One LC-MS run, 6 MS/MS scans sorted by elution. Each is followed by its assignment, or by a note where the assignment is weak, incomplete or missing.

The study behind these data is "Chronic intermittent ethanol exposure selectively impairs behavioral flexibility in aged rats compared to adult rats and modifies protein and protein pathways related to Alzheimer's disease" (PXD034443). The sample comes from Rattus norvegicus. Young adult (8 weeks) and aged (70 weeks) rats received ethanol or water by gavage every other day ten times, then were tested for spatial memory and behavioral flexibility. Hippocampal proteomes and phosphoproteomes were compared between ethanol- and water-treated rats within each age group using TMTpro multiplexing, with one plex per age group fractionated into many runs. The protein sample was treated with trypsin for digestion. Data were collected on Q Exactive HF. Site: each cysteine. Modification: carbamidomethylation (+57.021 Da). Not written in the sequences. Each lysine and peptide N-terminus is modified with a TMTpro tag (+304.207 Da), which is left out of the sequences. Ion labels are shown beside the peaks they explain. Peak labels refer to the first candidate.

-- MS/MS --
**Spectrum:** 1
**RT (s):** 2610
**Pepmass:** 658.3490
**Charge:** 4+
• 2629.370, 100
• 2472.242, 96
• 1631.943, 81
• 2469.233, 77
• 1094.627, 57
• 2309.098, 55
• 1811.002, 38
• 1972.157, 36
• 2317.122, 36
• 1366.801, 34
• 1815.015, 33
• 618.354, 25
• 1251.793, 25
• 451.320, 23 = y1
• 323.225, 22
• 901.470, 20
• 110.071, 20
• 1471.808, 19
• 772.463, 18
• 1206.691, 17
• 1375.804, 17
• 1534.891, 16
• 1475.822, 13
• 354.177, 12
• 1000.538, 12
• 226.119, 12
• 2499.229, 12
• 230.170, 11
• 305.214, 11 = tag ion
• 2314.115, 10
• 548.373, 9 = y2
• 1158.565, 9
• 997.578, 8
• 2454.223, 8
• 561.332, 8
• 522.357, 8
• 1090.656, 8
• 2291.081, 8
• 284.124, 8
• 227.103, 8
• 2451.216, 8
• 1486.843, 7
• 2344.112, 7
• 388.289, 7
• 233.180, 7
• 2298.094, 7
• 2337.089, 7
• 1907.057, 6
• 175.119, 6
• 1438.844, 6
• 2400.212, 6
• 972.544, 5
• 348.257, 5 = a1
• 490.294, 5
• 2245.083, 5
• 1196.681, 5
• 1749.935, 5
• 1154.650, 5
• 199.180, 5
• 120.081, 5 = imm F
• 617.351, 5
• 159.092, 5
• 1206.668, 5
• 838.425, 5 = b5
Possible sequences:
  AEGFESESEEGATKPK with a sodium ion in place of a proton (+21.982 Da) (unlocalised) (40%)
Neutral mass: 2629.367 Da

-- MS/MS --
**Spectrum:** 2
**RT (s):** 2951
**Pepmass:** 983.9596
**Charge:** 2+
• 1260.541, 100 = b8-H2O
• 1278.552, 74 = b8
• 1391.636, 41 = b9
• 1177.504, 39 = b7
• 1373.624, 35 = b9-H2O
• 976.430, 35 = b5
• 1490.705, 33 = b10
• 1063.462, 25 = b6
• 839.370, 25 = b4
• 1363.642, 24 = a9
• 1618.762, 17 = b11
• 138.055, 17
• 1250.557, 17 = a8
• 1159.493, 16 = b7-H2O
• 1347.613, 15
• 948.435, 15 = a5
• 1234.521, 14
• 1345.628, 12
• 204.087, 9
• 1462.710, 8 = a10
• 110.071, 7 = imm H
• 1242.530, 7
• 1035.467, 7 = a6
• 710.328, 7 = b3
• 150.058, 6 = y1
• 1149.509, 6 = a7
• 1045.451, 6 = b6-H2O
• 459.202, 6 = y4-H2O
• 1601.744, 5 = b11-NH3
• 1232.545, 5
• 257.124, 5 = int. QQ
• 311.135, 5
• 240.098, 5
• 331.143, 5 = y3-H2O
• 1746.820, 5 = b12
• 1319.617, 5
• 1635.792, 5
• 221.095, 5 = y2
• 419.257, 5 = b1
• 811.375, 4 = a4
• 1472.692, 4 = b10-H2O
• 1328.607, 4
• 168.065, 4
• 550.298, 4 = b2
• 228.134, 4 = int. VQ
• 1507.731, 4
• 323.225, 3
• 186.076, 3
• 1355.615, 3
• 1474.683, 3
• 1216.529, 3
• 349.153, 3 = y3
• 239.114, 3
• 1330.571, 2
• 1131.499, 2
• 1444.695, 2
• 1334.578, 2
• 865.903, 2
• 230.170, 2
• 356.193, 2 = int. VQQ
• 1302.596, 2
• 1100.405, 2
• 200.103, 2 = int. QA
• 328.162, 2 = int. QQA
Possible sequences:
  NMCEHSNTLVQQAM (99%)
Mods: only the fixed ones; Neutral mass: 1965.905 Da

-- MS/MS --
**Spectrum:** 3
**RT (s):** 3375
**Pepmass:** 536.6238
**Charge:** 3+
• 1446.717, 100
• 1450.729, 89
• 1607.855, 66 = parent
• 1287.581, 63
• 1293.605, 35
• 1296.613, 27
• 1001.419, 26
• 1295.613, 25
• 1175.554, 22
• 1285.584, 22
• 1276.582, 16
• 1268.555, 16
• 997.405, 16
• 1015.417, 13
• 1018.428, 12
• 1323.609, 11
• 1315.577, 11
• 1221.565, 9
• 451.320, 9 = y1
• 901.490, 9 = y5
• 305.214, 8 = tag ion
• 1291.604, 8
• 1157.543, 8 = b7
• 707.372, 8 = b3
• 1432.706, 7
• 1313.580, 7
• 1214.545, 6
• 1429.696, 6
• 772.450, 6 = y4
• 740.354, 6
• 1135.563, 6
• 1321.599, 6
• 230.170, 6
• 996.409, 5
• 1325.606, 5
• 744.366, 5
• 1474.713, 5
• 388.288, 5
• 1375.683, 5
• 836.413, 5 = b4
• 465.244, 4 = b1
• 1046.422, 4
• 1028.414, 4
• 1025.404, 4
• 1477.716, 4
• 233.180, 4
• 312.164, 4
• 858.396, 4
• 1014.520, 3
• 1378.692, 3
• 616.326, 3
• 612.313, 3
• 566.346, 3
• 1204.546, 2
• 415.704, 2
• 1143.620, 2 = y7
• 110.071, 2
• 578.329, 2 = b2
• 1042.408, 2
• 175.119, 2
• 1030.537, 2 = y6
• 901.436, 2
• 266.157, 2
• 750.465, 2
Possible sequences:
  CIEEAIDK plus a sodium ion in place of a proton (+21.982 Da), site not determined (40%)
Neutral mass: 1606.850 Da

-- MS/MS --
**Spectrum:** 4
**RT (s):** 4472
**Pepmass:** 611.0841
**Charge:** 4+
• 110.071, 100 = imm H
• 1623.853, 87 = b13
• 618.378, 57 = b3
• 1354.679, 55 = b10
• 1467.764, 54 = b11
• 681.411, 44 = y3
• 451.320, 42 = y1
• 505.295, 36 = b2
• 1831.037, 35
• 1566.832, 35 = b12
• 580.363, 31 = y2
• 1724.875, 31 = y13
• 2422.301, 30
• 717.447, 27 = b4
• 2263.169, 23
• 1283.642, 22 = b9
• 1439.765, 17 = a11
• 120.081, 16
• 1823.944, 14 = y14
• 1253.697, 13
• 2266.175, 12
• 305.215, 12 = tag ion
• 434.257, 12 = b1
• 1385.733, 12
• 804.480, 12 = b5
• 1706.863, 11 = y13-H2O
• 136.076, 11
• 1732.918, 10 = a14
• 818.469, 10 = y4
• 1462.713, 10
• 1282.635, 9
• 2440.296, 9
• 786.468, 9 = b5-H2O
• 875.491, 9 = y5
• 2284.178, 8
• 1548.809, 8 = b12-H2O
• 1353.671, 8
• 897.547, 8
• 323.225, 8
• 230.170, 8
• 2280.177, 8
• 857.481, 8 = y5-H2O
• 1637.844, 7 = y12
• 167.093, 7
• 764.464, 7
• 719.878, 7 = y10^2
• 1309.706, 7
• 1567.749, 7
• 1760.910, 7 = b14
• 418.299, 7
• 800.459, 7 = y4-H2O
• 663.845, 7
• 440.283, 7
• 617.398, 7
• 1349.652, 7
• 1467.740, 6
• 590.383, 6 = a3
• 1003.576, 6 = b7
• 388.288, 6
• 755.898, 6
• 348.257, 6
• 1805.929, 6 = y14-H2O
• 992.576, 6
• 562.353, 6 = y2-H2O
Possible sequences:
  EAIVSQAEEAIVGHTEK and a sodium ion in place of a proton (+21.982 Da), position not fixed by the fragments (90%)
Neutral mass: 2440.307 Da

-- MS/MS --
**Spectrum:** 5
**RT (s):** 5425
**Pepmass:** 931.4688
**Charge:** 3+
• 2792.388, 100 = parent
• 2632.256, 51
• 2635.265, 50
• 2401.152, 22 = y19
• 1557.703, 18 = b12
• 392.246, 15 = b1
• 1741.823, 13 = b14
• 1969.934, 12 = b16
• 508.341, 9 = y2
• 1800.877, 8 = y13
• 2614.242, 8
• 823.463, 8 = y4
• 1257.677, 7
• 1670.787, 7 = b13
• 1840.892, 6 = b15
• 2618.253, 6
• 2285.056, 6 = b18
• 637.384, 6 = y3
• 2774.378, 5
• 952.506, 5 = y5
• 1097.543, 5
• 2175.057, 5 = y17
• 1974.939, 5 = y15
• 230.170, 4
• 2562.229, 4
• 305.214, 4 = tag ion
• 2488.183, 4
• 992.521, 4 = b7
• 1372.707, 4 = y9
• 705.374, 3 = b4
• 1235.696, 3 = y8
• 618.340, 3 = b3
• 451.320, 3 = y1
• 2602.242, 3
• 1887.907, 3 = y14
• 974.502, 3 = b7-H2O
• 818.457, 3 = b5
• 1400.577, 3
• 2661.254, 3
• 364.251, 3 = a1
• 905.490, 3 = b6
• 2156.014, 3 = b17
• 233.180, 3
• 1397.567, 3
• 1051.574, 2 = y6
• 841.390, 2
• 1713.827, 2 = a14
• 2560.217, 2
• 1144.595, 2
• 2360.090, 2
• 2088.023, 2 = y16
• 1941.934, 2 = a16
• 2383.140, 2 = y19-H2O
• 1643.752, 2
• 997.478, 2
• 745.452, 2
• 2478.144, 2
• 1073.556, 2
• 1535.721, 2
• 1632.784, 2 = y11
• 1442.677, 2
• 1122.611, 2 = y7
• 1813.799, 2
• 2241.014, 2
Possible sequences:
  SPESLSSPAMEDLAVEWEGK plus a sodium ion in place of a proton (+21.982 Da), site not determined (90%)
Neutral mass: 2791.385 Da

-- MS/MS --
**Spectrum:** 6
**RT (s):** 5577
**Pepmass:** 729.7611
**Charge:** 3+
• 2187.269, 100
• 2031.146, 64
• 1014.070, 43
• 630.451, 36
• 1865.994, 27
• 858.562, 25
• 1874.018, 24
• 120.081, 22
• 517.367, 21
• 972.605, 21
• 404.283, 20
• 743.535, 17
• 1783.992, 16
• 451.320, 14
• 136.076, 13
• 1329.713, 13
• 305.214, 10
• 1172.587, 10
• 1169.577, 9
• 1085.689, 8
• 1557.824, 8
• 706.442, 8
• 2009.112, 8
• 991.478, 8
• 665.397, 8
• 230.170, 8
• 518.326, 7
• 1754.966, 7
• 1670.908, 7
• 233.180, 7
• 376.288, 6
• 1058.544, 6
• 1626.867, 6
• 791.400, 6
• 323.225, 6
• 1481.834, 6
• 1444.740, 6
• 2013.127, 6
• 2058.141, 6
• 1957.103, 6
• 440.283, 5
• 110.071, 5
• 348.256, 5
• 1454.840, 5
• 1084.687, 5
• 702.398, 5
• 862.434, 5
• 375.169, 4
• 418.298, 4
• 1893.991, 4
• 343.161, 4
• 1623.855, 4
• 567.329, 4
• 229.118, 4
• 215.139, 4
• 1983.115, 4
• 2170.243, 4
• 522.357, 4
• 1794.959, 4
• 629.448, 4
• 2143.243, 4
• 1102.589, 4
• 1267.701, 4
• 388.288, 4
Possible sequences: unknown
Neutral mass: 2186.261 Da